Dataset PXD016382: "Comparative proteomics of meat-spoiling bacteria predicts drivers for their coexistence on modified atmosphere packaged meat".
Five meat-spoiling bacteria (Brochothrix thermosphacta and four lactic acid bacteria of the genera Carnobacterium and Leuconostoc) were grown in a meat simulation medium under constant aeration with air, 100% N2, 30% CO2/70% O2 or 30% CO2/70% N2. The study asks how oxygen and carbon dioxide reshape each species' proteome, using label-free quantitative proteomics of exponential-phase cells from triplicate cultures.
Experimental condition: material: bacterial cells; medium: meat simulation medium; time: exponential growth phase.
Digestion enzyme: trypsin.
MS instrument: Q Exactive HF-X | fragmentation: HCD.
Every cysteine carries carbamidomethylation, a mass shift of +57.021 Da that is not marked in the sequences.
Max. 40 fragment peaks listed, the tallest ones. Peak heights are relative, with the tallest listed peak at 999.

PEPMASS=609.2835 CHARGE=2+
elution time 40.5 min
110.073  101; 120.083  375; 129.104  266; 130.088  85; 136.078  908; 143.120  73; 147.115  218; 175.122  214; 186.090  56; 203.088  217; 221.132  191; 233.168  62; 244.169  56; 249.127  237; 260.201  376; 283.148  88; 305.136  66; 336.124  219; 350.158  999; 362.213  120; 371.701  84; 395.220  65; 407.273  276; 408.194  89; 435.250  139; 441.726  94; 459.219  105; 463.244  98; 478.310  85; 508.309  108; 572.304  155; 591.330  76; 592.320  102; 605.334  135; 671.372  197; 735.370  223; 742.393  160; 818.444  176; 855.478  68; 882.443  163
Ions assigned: y(1) = 175.122 | y(3) = 459.219 | y(4) = 572.304 | y(5) = 735.370 | y(6) = 882.443 | y(6)^2 = 441.726 | b(3) = 336.124 | y(3)-CH4SO = 395.220 | y(4)-CH4SO = 508.309 | y(5)-CH4SO = 671.372 | y(6)-CH4SO = 818.444 | imm(H) = 110.073 | imm(F) = 120.083 | imm(Y) = 136.078
ID: DGYFYIM[+15.9949]HR
Posterior probability: 99%
Mods: oxidation on M7 | Theoretical neutral mass: 1216.5335 Da | Matched intensity: 41% | Backbone bonds with an ion: 5 of 8 | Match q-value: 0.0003 | Residues whose order the peaks leave open: D1-Y3, M7-H8